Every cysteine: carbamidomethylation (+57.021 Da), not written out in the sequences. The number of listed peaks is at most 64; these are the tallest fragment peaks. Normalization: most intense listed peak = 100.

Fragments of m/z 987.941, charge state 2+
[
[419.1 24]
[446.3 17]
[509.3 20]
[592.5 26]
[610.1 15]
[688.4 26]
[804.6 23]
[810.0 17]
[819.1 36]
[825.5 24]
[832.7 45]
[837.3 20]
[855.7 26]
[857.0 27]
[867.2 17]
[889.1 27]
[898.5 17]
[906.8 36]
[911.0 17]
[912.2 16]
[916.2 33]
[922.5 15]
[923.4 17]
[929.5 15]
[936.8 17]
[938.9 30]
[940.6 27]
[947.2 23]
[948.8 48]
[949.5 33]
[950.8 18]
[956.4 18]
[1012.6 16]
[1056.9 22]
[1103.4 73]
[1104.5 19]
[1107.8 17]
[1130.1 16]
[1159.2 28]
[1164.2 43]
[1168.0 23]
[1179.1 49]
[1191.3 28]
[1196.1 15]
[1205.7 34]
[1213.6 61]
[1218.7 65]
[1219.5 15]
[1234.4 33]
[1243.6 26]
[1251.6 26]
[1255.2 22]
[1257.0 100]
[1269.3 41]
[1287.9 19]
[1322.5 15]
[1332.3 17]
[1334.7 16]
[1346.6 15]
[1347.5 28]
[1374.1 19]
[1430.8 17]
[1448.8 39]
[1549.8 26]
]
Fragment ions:
446.3,y_4
688.4,y_6
825.5,y_7
940.6,y_8
1218.7,y_10
1448.8,y_12
1549.8,y_13
906.8,y_15++
922.5,y_8-H2O
509.3,b_4-H2O
1219.5,y_10 M+1
Peptide: YFS(fo)TTEDYDHEITGLR
Probability: 40%
Could also be: (fo)-YFSTTEDYDHEITGLR - 25%; YFST(fo)TEDYDHEITGLR - 5%
The peaks do not settle the modification site.

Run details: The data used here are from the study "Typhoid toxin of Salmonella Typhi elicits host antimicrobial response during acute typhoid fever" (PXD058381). This one is from Homo sapiens. Plasma immunodepleted of 14 abundant proteins (MARS-14), acetone precipitated, S-Trap trypsin digestion; nanoLC (125 min gradient, C18) on Orbitrap Elite, label-free quantification with MaxQuant. Sample details: material: blood plasma, immunodepleted of 14 abundant proteins. The proteins were cleaved with trypsin. Setup: LTQ Orbitrap Elite, CID. Fragment masses are of low resolution, good to about 0.5 m/z.